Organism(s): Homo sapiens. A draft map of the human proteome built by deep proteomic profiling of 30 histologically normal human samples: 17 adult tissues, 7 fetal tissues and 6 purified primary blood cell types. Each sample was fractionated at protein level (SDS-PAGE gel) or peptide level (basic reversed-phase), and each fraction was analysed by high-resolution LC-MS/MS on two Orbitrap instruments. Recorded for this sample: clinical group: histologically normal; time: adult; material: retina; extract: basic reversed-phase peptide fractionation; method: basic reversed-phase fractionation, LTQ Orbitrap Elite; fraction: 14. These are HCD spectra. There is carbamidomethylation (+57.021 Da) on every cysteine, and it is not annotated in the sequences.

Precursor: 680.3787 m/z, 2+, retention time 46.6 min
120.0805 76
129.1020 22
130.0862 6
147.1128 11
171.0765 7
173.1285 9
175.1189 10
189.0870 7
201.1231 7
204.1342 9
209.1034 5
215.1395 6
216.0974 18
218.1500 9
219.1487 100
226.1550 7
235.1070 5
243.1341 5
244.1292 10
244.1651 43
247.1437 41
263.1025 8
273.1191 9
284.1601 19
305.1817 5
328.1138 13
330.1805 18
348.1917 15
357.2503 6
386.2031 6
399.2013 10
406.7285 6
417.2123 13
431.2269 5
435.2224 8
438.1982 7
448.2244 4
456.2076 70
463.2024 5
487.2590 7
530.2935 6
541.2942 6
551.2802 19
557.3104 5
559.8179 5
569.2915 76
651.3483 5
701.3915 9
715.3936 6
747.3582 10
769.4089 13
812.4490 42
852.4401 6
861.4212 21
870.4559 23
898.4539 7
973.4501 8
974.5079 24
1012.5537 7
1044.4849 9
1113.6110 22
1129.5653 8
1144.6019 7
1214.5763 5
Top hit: FVTSLPDDKIPK 0.99
Modifications: none
Chemical formula: C63H102N14O19
Calculated mass: 1358.7446 Da
Error: -1.3 ppm
Intensity explained: 66%
Protein match: Tripeptidyl-peptidase 2 (TPP2, P29144)
Location: 950-961
Order taken from the database: F1-V2, D7-K9
Identified fragments: 147.1128 (y1) | 244.1651 (y2) | 357.2503 (y3) | 715.3936 (y6) | 812.4490 (y7) | 406.7285 (y7++) | 1113.6110 (y10) | 557.3104 (y10++) | 247.1437 (b2) | 348.1917 (b3) | 435.2224 (b4) | 129.1020 (y1-H2O) | 130.0862 (y1-NH3) | 226.1550 (y2-H2O) | 330.1805 (b3-H2O) | 417.2123 (b4-H2O) | 530.2935 (b5-H2O) | 219.1487 (a2) | 171.0765 (internal-TS-H2O) | 173.1285 (internal-VT-CO) | 189.0870 (internal-TS) | 201.1231 (internal-VT) | 244.1292 (internal-DK) | 328.1138 (internal-PDD) | 456.2076 (internal-PDDK) | 569.2915 (internal-PDDKI) | 120.0805 (immonium F)